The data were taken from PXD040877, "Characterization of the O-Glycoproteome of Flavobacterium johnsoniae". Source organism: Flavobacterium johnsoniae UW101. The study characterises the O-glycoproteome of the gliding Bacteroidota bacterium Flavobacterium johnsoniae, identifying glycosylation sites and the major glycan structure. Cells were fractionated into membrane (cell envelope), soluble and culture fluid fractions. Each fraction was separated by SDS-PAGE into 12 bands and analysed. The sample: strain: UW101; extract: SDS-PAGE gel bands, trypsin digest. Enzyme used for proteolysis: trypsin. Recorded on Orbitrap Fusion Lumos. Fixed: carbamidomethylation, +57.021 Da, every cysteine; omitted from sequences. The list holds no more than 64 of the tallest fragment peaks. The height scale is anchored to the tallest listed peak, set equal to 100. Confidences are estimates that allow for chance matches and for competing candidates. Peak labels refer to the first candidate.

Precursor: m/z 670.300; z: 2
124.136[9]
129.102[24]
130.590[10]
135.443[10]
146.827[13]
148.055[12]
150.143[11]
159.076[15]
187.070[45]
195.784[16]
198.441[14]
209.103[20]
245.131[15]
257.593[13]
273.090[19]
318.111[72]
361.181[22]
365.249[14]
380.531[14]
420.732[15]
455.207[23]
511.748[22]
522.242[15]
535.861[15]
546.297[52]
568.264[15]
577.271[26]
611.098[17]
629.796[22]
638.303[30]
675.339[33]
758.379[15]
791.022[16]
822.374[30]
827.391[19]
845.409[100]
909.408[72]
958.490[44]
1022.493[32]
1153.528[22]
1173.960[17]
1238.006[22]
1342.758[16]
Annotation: 361.181 = y3, 546.297 = y5, 675.339 = y6, 822.374 = y7, 909.408 = y8, 455.207 = y8^2, 1022.493 = y9, 511.748 = y9^2, 1153.528 = y10, 577.271 = y10^2, 187.070 = b2, 318.111 = b3, 758.379 = y7-CH4SO, 845.409 = y8-CH4SO, 958.490 = y9-CH4SO, 568.264 = y10-H2O^2, 159.076 = a2, 638.303 = prec-CH4SO^2, 245.131 = internal-ML
Possible sequences: {"GEMLSM[Oxidation]EGKGER": "secure"}
Modified residues: oxidation on M6
Monoisotopic mass: 1338.5908 Da
Cleavages seen: 7 of 11
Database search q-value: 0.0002
From protein: Large ribosomal subunit assembly factor BipA (bipA, A5FA32)
Position in protein: 422-433
Species: Flavobacterium johnsoniae
Observed mass: 1338.585 Da